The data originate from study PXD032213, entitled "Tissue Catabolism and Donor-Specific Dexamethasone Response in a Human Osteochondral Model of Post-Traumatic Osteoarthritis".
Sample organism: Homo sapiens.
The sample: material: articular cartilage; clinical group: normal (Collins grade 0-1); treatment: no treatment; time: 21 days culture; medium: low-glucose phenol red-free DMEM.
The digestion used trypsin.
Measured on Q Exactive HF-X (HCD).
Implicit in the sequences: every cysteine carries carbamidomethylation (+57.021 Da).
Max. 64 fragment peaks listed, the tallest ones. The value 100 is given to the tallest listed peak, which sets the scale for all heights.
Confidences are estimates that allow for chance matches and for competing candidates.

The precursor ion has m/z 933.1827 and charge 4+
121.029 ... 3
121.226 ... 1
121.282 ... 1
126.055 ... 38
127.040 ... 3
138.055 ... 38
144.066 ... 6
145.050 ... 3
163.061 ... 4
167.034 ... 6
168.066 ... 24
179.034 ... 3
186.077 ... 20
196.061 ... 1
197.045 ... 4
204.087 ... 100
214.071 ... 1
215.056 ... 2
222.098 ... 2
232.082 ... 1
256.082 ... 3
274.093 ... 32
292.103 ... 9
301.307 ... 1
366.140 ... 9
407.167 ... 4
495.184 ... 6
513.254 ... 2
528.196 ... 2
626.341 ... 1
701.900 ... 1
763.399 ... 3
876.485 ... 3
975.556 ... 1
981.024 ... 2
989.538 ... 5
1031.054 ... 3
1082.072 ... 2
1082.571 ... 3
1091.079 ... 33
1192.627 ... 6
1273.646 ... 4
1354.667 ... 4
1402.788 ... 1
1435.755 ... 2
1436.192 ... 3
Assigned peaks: 204.087 = HexNAc oxonium, 138.055 = HexNAc fragment oxonium, 1091.079 = Y1++, 274.093 = NeuAc-H2O oxonium, 168.066 = HexNAc-2H2O oxonium, 186.077 = HexNAc-H2O oxonium, 366.140 = HexHexNAc oxonium, 292.103 = NeuAc oxonium, 1192.627 = Y2++, 144.066 = HexNAc fragment oxonium, 989.538 = Y0++, 1354.667 = Y4++, 1273.646 = Y3++, 876.485 = y7, 763.399 = y6, 513.254 = y4, 528.196 = Hex2HexNAc oxonium, 626.341 = y5, 975.556 = y8, 1402.788 = y12, 701.900 = y12++
Candidate: NSFN(HexNAc4Hex4NeuAc1)ISNLLVLHLSHNR
Confidence: 90%
PTMs: an N-glycan of composition HexNAc4Hex4NeuAc1 on N4; Matched intensity: 75%; Cleavages seen: 6 of 16; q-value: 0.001; From protein: Prolargin (PRELP, P51888); Location: 286-302; Observed mass: 3728.702 Da; Residues whose order the peaks leave open: N1-I5, S6-L9, S14-R17